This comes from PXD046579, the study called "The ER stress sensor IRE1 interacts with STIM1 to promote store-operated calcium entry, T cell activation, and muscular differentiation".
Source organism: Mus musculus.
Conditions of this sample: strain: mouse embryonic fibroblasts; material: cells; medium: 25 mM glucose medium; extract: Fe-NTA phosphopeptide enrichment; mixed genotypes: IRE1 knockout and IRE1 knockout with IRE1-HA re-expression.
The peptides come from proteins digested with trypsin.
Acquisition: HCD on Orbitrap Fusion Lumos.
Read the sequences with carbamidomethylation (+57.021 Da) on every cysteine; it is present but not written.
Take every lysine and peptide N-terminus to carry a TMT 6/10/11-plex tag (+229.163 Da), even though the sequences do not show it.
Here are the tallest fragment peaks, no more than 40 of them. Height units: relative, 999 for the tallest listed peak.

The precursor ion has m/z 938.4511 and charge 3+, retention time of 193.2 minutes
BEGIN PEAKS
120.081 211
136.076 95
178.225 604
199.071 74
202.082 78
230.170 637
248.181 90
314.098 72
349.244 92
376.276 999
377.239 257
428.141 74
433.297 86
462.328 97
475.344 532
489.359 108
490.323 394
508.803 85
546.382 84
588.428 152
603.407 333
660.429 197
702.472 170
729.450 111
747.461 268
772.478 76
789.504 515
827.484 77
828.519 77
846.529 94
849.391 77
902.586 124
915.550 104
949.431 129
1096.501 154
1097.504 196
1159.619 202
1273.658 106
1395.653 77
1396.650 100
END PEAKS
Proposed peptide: FIIGSVS(+79.97)EDNS(+79.97)EDEISNLVK - 99%
Explained intensity: 73% | Bonds covered: 12 of 19 | Residues the ladder does not order: S7-E14
Interpreted peaks: 120.081 is Imm-F; 202.082 is SN internal; 230.170 is whole tag; 349.244 is a1; 376.276 is y1; 377.239 is b1; 462.328 is a2; 475.344 is y2; 490.323 is b2; 588.428 is y3; 603.407 is b3; 660.429 is b4; 702.472 is y4; 729.450 is b5-H2O; 747.461 is b5; 772.478 is y5-NH3; 789.504 is y5; 828.519 is b6-H2O; 846.529 is b6; 902.586 is y6; 915.550 is b7-H3PO4; 1159.619 is b9-H3PO4; 1273.658 is b10-H3PO4